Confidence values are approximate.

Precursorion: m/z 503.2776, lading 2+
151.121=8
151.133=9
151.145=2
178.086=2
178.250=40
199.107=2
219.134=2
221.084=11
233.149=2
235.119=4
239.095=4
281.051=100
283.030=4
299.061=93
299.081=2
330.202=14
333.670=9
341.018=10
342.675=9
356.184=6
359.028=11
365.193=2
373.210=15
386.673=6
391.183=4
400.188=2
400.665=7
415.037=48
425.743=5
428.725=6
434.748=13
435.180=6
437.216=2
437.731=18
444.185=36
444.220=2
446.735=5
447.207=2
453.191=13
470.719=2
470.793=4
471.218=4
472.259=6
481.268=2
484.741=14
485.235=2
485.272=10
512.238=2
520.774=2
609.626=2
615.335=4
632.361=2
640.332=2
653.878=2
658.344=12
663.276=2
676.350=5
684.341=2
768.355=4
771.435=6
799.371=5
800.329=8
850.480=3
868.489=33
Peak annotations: 868.489 (y8); 437.731 (b8^2); 373.210 (b3-H2O); 330.202 (y3); 434.748 (y8^2); 658.344 (b6-H2O); 428.725 (b8-H2O^2); 771.435 (y7); 425.743 (y8-H2O^2); 676.350 (b6); 235.119 (b2); 615.335 (y6); 850.480 (y8-H2O); 233.149 (y2)
Peptide: HPRSPTPTL
Est. probability: 0.99
Other candidates: nothing close
Theoretical neutral mass: 1004.5403 Da
Bond coverage: 6 of 8
Protein match: Proline-rich protein 11 (PRR11, Q96HE9)
Residues: 341-349
Protein's organism: Homo sapiens
Neutral mass: 1004.541 Da
Residues the ladder does not order: S4-T6

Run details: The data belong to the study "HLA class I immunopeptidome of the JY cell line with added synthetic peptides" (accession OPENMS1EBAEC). Sample origin: Homo sapiens. The peptides were analyzed without enzymatic digestion. How were the ions fragmented? By CID.